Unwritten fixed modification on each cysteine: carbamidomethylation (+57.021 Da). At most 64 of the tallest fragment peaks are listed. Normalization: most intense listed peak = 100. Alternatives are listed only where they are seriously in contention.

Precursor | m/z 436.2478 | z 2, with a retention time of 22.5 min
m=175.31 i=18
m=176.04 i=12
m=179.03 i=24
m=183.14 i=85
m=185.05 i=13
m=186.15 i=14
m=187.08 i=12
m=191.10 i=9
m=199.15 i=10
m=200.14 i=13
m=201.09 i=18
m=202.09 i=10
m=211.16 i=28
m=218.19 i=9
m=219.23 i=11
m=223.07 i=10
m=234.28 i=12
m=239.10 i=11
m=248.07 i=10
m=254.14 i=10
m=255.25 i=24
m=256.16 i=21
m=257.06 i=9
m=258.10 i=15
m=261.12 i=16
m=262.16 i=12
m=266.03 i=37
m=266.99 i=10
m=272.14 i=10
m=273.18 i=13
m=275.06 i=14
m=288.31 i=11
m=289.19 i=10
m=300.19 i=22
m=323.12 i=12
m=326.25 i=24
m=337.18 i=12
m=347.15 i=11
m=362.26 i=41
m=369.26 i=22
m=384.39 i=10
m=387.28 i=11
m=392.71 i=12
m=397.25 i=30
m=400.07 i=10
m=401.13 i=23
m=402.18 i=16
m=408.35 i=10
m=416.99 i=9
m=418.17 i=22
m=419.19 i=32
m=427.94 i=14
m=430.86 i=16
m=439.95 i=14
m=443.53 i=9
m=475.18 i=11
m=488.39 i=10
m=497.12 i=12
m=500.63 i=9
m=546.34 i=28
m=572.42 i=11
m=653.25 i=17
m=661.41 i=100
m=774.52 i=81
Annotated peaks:
  362.26 y3+ +SQK
  546.34 y5+ +AI
  661.41 y6+ +D
  774.52 y7+ +L
  211.16 b2+ +PL
  326.25 b3+ +D
  397.25 b4+ +A
  183.14 a2+
Candidate: PLDAISQK (confidence 0.99)
Modified residues: none; Elemental formula: C38H66N10O13; Calculated monoisotopic mass: 870.4811 Da; Error: -0.0 ppm; Matched intensity: 35%; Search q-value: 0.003; Neutral mass: 870.481 Da

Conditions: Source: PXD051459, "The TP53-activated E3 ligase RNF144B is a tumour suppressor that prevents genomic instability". Material from Mus musculus was analysed. Sample conditions: material: oncogene-expressing (E1A, HRas G12V) mouse embryonic fibroblasts; genotype: control shRNA (Renilla); medium: DMEM with 10% FBS. The proteins had been digested by trypsin. Acquired on Orbitrap Eclipse with HCD. Fragment tolerance: 0.5 m/z.